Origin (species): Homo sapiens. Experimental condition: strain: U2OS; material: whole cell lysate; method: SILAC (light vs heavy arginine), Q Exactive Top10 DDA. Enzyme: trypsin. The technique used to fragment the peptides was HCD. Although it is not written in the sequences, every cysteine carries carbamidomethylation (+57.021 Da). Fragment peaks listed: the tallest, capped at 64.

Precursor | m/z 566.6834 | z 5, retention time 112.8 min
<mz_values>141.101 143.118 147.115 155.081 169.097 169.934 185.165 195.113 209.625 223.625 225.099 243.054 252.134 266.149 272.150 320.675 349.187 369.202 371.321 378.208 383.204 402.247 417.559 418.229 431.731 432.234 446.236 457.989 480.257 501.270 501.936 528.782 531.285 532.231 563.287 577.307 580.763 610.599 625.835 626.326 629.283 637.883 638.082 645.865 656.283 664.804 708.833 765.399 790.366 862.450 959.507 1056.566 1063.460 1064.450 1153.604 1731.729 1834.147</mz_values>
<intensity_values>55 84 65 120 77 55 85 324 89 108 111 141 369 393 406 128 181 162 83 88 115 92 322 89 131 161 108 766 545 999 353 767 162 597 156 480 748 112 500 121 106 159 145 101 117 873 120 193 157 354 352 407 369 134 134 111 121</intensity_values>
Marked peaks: 402.25 is y4, 531.29 is y5, 266.15 is y5++, 765.40 is y7, 383.20 is y7++, 862.45 is y8, 431.73 is y8++, 959.51 is y9, 480.26 is y9++, 1056.57 is y10, 528.78 is y10++, 1153.60 is y11, 577.31 is y11++, 625.84 is y12++, 417.56 is y12+++, 501.27 is y15+++, 225.10 is b2, 1063.46 is b10, 532.23 is b10++, 580.76 is b11++, 629.28 is b12++, 664.80 is b13++, 790.37 is b16++, 141.10 is internal PA-CO, 155.08 is internal PG, 169.10 is internal PA, 195.11 is internal PP, 252.13 is internal PPG, 349.19 is internal PPGP, 446.24 is internal PPGPP
Match: HSYPGSHPAEPPAPPGPPPPPPHEGLGR [90%]
Calculated mass: 2828.3783 Da
Share of listed intensity explained: 70%
Cleavages seen: 13 of 27
Protein's organism: Homo sapiens
Measured neutral mass: 2828.381 Da
Order not fixed by the main ion series: H1-S2, Y3-E10, P14-G16, P22-H23, G25-R28